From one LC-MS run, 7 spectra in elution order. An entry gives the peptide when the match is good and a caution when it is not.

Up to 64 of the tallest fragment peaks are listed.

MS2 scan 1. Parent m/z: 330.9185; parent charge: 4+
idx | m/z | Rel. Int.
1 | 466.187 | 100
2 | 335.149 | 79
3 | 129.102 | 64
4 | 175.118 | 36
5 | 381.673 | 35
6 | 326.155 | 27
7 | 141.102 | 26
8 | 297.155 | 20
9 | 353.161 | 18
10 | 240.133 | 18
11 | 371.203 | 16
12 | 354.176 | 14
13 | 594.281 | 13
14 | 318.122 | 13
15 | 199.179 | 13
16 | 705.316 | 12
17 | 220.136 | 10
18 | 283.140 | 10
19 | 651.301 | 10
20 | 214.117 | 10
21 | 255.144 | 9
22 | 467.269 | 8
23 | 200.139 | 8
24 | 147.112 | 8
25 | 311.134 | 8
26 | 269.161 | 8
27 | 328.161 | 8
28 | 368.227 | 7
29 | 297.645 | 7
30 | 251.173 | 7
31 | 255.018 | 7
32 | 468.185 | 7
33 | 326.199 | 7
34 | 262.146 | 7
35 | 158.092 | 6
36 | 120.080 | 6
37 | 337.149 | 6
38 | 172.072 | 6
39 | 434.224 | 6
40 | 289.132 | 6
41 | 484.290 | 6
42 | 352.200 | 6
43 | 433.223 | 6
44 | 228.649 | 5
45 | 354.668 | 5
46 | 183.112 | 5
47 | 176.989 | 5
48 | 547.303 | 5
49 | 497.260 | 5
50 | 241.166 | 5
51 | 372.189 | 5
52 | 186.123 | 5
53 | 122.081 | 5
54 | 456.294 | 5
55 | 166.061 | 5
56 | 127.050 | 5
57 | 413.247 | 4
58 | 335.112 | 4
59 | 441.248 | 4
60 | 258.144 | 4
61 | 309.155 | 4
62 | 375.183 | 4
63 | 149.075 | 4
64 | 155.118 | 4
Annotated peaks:
ion	m/z
b3-H2O 2+	120.080
y1-NH3	158.092
int. GN	172.072
y1	175.118
b2-NH3	183.112
int. KG	186.123
b2	200.139
b3-NH3	240.133
y2-NH3	318.122
y2	335.149
b4-NH3	354.176
y4 2+	354.668
b4	371.203
int. EK(+114.04)	372.189
int. KGNL	413.247
a5	456.294
y3	466.187
b5-NH3	467.269
b5	484.290
Peptide call: AKGNLEK(+114.04)MC(+57.02)R, probability 85%; AK(+114.04)GNLEKMC(+57.02)R, probability 15%
The peaks do not settle the modification site.
PTMs: a diglycine remnant of ubiquitin on K7 and carbamidomethylation on C9 | Matched intensity: 43% | Neutral mass: 1319.645 Da | Stretches of unproven order: A1-K2, G3-N4

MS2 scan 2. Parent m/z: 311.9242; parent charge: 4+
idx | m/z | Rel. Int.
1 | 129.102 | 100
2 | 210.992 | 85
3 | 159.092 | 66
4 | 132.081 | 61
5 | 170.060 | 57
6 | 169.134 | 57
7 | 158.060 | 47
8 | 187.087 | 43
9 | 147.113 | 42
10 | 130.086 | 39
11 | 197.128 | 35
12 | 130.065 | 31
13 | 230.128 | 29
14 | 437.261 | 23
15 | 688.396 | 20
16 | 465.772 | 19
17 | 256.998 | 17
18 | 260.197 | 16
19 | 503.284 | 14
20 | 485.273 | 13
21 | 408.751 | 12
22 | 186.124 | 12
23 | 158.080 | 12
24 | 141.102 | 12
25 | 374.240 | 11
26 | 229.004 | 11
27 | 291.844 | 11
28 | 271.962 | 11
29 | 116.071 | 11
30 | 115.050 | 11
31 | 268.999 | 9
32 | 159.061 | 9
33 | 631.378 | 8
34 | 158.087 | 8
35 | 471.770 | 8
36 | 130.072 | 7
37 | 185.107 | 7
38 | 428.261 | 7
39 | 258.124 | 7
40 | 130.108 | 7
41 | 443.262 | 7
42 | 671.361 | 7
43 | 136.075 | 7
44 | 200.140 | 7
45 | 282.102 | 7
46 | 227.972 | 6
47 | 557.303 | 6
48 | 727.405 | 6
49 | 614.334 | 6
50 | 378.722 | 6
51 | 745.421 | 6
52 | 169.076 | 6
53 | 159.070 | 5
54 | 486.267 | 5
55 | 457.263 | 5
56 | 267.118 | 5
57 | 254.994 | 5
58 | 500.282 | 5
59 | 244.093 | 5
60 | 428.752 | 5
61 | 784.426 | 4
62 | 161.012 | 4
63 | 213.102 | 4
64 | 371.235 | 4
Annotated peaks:
ion	m/z
y1-H2O	129.102
y1-NH3	130.086
y1	147.113
imm(W)	159.092
a2	230.128
b2	258.124
y2	260.197
y6 3+	291.844
y3	374.240
y6-H2O 2+	428.261
y6-NH3 2+	428.752
y6 2+	437.261
y7-NH3 2+	457.263
y7 2+	465.772
y4-H2O	485.273
int. K(+114.04)KE	500.282
y4	503.284
int. GK(+114.04)KE	557.303
y5	631.378
Peptide call: AWGGK(+114.04)KENLK, probability 60%; AWGGKK(+114.04)ENLK, probability 35%
The peaks do not settle the modification site.
Protein match: Fructose-bisphosphate aldolase A (Aldoa, P05064) | Residues: 313-322 | Neutral mass: 1243.668 Da

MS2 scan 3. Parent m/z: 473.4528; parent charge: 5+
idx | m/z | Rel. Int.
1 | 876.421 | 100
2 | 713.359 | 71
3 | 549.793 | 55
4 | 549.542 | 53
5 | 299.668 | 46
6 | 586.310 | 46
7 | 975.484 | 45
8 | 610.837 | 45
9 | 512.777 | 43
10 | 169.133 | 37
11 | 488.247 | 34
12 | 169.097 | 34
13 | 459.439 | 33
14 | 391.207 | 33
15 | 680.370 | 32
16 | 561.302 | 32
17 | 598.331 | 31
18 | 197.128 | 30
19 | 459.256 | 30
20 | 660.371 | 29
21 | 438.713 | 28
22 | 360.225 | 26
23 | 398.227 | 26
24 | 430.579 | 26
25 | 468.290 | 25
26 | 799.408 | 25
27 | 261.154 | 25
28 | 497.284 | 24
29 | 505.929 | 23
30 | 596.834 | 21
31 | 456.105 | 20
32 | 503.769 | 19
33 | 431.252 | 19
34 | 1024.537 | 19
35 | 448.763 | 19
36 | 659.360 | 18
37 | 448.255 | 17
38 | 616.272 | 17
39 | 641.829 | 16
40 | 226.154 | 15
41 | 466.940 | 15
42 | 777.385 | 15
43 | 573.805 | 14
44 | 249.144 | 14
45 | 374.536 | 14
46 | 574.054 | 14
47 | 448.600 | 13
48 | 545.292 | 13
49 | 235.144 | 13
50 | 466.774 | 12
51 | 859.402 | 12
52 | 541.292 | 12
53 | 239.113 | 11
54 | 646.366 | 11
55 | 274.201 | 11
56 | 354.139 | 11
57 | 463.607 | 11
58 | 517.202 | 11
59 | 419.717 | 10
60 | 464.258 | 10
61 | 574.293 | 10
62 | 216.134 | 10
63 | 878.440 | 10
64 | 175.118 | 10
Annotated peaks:
ion	m/z
b2	169.097
y4 2+	249.144
y2	261.154
y5 2+	299.668
int. DTH	354.139
y3	360.225
y10 3+	391.207
y7 2+	438.713
int. PVVY	459.256
int. PK(+114.04)K	468.290
y8 2+	488.247
y4	497.284
y13 3+	505.929
int. YDTH	517.202
y10 2+	586.310
y5	598.331
y11-H2O 2+	641.829
int. PK(+114.04)KPD	680.370
y6	713.359
y7-NH3	859.402
y7	876.421
y8	975.484
Peptide call: APPK(+114.04)KPDSKEPVVYDTHVNK, probability 45%; APPKKPDSK(+114.04)EPVVYDTHVNK, probability 30%; APPKK(+114.04)PDSKEPVVYDTHVNK, probability 25%
The peaks do not settle the modification site.
Protein match: Titin (Ttn, A2ASS6) | Residues: 17942-17961 | Neutral mass: 2362.228 Da

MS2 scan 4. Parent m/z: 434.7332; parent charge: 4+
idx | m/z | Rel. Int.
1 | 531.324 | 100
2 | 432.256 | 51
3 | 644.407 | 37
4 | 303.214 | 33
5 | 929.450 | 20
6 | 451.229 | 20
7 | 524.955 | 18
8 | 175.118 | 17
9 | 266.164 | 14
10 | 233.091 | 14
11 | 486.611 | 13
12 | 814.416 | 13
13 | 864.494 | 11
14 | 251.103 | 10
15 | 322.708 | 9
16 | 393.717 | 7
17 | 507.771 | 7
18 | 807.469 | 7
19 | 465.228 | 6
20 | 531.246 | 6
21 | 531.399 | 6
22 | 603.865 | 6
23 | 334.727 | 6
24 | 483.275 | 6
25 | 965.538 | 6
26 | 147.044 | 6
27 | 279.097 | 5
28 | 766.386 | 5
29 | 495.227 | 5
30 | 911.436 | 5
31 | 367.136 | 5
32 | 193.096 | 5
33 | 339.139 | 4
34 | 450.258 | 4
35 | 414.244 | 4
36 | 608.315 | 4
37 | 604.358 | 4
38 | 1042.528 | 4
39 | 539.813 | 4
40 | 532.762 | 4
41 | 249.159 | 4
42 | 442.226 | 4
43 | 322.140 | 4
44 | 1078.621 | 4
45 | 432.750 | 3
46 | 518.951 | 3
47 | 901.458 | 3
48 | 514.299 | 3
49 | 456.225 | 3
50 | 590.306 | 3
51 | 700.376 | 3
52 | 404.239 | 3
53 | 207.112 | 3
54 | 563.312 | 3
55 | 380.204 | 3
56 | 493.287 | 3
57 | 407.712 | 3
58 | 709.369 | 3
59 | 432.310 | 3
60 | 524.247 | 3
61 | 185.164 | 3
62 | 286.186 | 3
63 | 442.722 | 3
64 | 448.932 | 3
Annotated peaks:
ion	m/z
y1	175.118
a2	251.103
y4 2+	266.164
b2	279.097
y2-NH3	286.186
y2	303.214
int. TGY	322.140
y5 2+	322.708
int. DGGH	367.136
int. GGHK	380.204
y6 2+	404.239
y3-H2O	414.244
y3	432.256
y7 2+	432.750
b9-H2O 2+	456.225
b9 2+	465.228
y8 2+	483.275
y13 3+	486.611
y4-NH3	514.299
y14 3+	524.955
y4	531.324
y9 2+	539.813
y10 2+	603.865
y5	644.407
y6	807.469
y7	864.494
b9-H2O	911.436
b9	929.450
y8	965.538
y9	1078.621
Peptide call: YDGGHKLTGYIVEKR, probability 99%
PTMs: none | Matched intensity: 71% | Protein match: Titin (Ttn, A2ASS6) | Residues: 22088-22102 | Neutral mass: 1734.904 Da | Stretches of unproven order: G3-H5

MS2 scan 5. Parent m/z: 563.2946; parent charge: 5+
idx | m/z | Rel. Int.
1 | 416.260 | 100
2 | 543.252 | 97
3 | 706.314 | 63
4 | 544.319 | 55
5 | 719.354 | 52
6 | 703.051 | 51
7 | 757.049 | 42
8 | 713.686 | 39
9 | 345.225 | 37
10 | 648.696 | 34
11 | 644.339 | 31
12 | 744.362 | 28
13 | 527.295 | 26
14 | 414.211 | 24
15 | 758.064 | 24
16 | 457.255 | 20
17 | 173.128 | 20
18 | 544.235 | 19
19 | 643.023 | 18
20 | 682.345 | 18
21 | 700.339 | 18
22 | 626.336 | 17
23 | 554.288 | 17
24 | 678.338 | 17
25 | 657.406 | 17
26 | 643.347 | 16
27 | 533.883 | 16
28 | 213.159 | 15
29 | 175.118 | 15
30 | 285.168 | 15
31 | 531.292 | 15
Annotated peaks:
ion	m/z
y1	175.118
b2	285.168
y3	345.225
b3	414.211
y4	416.260
y5-NH3	527.295
b4	543.252
y5	544.319
y16 3+	648.696
y6	657.406
y17 3+	703.051
b5	706.314
b16 3+	719.354
b17 3+	757.049
Peptide call: RQEEYYGYRPK(+114.04)KDTVQIQAGLR, probability 45%; RQEEYYGYRPKK(+114.04)DTVQIQAGLR, probability 45%
The peaks do not settle the modification site.
Protein match: Voltage-dependent L-type calcium channel subunit alpha-1S (Cacna1s, Q02789) | Residues: 1539-1560 | Neutral mass: 2811.437 Da

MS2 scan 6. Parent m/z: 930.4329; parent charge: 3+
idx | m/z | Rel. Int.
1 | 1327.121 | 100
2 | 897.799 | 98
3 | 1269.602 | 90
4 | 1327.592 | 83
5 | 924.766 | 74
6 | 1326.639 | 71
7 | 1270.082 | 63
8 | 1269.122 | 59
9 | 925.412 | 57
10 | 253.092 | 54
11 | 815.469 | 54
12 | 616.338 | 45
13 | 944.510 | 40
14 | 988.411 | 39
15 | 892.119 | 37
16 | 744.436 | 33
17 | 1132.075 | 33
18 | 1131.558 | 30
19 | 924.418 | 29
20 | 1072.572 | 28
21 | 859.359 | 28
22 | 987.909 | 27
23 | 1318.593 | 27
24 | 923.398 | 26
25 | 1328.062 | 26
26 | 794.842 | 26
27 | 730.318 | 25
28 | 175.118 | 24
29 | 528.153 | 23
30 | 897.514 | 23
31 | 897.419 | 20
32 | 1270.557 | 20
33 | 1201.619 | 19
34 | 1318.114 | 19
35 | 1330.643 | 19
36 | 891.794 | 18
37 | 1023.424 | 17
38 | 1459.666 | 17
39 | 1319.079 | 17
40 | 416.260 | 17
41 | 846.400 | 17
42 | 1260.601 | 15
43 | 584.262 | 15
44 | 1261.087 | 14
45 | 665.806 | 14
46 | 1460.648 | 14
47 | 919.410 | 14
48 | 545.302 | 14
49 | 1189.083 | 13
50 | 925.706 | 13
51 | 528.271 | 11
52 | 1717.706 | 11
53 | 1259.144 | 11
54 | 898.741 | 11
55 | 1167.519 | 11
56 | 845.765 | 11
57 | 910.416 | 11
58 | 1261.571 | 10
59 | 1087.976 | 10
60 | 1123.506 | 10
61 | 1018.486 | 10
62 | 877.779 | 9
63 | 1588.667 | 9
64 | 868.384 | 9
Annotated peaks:
ion	m/z
y1	175.118
b2	253.092
y3	416.260
b4	528.153
y4-NH3	528.271
y4	545.302
b9 2+	584.262
y5	616.338
b10 2+	665.806
b11 2+	730.318
y6	744.436
b12 2+	794.842
y7	815.469
y20 3+	846.400
b13 2+	859.359
b7	910.416
b14 2+	923.398
p-H2O 3+	924.418
p-NH3 3+	924.766
y8	944.510
b15 2+	987.909
b15 2+ isotope	988.411
y16 2+	1018.486
b16 2+	1023.424
y9	1072.572
y18 2+	1131.558
b9	1167.519
y19 2+	1189.083
y10	1201.619
y20-NH3 2+	1260.601
y21-NH3 2+	1318.114
y11	1330.643
b12	1588.667
b13	1717.706
Peptide call: HDC(+57.02)DLLREQYEEEQEAKAELQR, probability 99%
PTMs: carbamidomethylation on C3 | Matched intensity: 46% | Neutral mass: 2788.277 Da | Stretches of unproven order: H1-D2, E8-Q9, L20-Q21

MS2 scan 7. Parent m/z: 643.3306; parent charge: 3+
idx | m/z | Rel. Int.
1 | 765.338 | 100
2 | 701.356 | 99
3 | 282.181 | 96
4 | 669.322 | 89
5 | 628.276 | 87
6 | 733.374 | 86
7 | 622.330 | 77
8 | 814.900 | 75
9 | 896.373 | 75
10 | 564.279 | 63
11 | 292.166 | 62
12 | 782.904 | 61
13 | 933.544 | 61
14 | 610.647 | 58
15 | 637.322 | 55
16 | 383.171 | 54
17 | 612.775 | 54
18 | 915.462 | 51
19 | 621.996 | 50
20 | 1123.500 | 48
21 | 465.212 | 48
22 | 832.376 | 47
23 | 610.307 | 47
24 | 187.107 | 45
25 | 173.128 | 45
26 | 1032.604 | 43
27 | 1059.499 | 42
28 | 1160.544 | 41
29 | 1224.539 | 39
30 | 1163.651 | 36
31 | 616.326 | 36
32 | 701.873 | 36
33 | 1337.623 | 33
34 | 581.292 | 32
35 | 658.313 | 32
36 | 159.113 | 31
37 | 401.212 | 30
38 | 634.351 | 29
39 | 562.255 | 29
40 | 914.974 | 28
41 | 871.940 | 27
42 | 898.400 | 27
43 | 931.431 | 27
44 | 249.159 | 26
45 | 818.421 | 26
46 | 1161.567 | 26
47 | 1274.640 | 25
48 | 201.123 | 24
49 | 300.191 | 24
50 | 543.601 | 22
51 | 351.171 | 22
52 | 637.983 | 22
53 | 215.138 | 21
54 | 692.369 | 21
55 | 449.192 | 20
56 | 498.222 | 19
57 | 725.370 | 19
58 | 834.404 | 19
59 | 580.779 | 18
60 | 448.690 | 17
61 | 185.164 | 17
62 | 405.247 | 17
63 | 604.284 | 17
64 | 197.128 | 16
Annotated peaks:
ion	m/z
a2	159.113
int. SI-CO	173.128
b2	187.107
int. LT-H2O	197.128
int. SI	201.123
int. LT	215.138
b3-H2O	282.181
int. YK	292.166
b3	300.191
y6-CH4SO 2+	351.171
y6 2+	383.171
y4-CH4SO	401.212
int. IYK	405.247
y7 2+	448.690
y4	465.212
y8 2+	498.222
y14 3+	543.601
y10 2+	562.255
y5-CH4SO	564.279
y11-CH4SO 2+	580.779
y16 3+	610.307
y16 3+ isotope	610.647
y11 2+	612.775
p-CH4SO 3+	621.996
p-CH4SO 3+ isotope	622.330
y5	628.276
p-H2O 3+	637.322
y12 2+	669.322
y13 2+	733.374
y6	765.338
y14-CH4SO 2+	782.904
y14 2+	814.900
y7-CH4SO	832.376
y7	896.373
b9	933.544
b10	1032.604
y10-CH4SO	1059.499
y10	1123.500
y11-CH4SO	1160.544
b11	1163.651
y11	1224.539
y12	1337.623
Peptide call: VSIYKLTGAVMHYGNM(+15.99)K, probability 99%
PTMs: oxidation on M16 | Matched intensity: 75% | Neutral mass: 1926.970 Da | Stretches of unproven order: G8-A9, G14-K17

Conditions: Source species: Mus musculus. The study asks whether the muscle-specific E3 ubiquitin ligase MuRF1 is required for muscle wasting caused by pancreatic cancer. Wild-type and MuRF1 knockout mice received orthotopic KPC pancreatic tumor cells or saline (sham), and tibialis anterior muscles were collected over tumor progression. This dataset covers the ubiquitinome, measured on pooled muscle samples per group. Tibialis anterior muscles pooled per group (3-6 mice), proteins extracted and trypsin digested, diGly (K-ε-GG) peptides enriched with the PTMScan Ubiquitin Remnant Motif kit, LC-MS/MS on Orbitrap Fusion Lumos. Conditions of this sample: material: tibialis anterior muscle (pooled); extract: diGly (K-ε-GG) ubiquitin remnant peptide enrichment. Proteolysis was carried out with trypsin. MS/MS on Orbitrap Fusion Lumos, fragmentation by HCD.